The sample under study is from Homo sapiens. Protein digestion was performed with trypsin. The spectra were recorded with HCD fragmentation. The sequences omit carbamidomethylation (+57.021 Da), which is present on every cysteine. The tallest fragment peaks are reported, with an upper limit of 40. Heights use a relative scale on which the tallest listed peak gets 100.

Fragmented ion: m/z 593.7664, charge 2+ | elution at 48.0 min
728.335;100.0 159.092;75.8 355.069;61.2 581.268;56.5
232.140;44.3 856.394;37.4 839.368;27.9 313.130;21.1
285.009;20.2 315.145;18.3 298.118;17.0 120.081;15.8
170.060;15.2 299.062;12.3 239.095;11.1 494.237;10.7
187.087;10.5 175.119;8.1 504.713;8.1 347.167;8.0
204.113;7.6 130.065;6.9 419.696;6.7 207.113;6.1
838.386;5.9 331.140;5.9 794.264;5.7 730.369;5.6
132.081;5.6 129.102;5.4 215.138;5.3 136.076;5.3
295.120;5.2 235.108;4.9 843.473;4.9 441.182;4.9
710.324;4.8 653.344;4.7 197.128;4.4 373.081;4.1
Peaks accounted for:
m/z 175.119: y1 +R
m/z 232.140: y2 +G
m/z 347.167: y3 +D
m/z 494.237: y4 +F
m/z 581.268: y5 +S
m/z 728.335: y6 +F
m/z 856.394: y7 +Q
m/z 331.140: b3 +GSW
m/z 710.324: y6-H2O
m/z 838.386: y7-H2O
m/z 839.368: y7-NH3
m/z 419.696: y7-H2O^2
m/z 313.130: b3-H2O
m/z 207.113: int FS-CO
m/z 235.108: int FS
m/z 315.145: int WQ
m/z 120.081: immonium F
m/z 159.092: immonium W
Top candidate: GSWQFSFDGR (confident)
Modifications: none
Molecular formula: C54H71N15O16
Share of listed intensity explained: 66%
Protein's organism: Homo sapiens
Measured neutral mass: 1185.518 Da
Stretches of unproven order: G1-W3